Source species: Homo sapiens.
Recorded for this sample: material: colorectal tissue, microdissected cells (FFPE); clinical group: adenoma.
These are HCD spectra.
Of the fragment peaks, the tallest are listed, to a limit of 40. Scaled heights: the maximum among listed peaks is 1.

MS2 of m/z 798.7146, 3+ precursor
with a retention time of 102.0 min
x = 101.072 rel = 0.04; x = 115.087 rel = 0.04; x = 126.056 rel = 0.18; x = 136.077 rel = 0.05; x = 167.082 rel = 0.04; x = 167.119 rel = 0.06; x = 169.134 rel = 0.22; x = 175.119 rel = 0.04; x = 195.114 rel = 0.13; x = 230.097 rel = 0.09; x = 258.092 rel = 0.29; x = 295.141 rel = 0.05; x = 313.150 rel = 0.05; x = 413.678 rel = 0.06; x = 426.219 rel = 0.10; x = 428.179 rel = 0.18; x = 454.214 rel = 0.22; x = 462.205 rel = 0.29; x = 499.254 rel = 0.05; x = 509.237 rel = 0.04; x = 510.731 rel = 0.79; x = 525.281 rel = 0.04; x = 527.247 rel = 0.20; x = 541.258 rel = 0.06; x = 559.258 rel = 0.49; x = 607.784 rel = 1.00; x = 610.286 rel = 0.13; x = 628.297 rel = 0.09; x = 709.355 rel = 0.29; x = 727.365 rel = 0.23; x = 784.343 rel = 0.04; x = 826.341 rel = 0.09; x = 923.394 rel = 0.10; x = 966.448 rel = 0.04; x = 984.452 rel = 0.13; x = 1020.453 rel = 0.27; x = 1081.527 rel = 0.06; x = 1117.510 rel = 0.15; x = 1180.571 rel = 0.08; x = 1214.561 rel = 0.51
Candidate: PSQDVTVPC[Carbamidomethyl]PVPPPPPC[Carbamidomethyl]C[Carbamidomethyl]HPR
Estimated probability: 0.99
Alternative assignments: -
PTMs: carbamidomethylation on C9, carbamidomethylation on C17 and carbamidomethylation on C18 | Elemental formula: C103H160N30O30S3 | Theoretical neutral mass: 2393.1079 Da | Explained intensity: 89% | Backbone bonds with an ion: 12 of 20 | Measured neutral mass: 2393.122 Da
Fragment matches:
x = 101.072 rel = 0.04 id = immonium Q; x = 115.087 rel = 0.04 id = ?; x = 126.056 rel = 0.18 id = ?; x = 136.077 rel = 0.05 id = ?; x = 167.082 rel = 0.04 id = b2-H2O; x = 167.119 rel = 0.06 id = internal PP-CO; x = 169.134 rel = 0.22 id = ?; x = 175.119 rel = 0.04 id = y1; x = 195.114 rel = 0.13 id = internal PP; x = 230.097 rel = 0.09 id = internal PC[Carbamidomethyl]-CO; x = 258.092 rel = 0.29 id = internal PC[Carbamidomethyl]; x = 295.141 rel = 0.05 id = b3-H2O; x = 313.150 rel = 0.05 id = b3; x = 413.678 rel = 0.06 id = y6 2+; x = 426.219 rel = 0.10 id = ?; x = 428.179 rel = 0.18 id = b4; x = 454.214 rel = 0.22 id = internal VPC[Carbamidomethyl]P; x = 462.205 rel = 0.29 id = y7 2+; x = 499.254 rel = 0.05 id = a5; x = 509.237 rel = 0.04 id = b5-H2O; x = 510.731 rel = 0.79 id = y8 2+; x = 525.281 rel = 0.04 id = ?; x = 527.247 rel = 0.20 id = b5; x = 541.258 rel = 0.06 id = ?; x = 559.258 rel = 0.49 id = y9 2+; x = 607.784 rel = 1.00 id = y10 2+; x = 610.286 rel = 0.13 id = b6-H2O; x = 628.297 rel = 0.09 id = b6; x = 709.355 rel = 0.29 id = b7-H2O; x = 727.365 rel = 0.23 id = b7; x = 784.343 rel = 0.04 id = ?; x = 826.341 rel = 0.09 id = y6; x = 923.394 rel = 0.10 id = y7; x = 966.448 rel = 0.04 id = b9-H2O; x = 984.452 rel = 0.13 id = b9; x = 1020.453 rel = 0.27 id = y8; x = 1081.527 rel = 0.06 id = ?; x = 1117.510 rel = 0.15 id = y9; x = 1180.571 rel = 0.08 id = b11; x = 1214.561 rel = 0.51 id = y10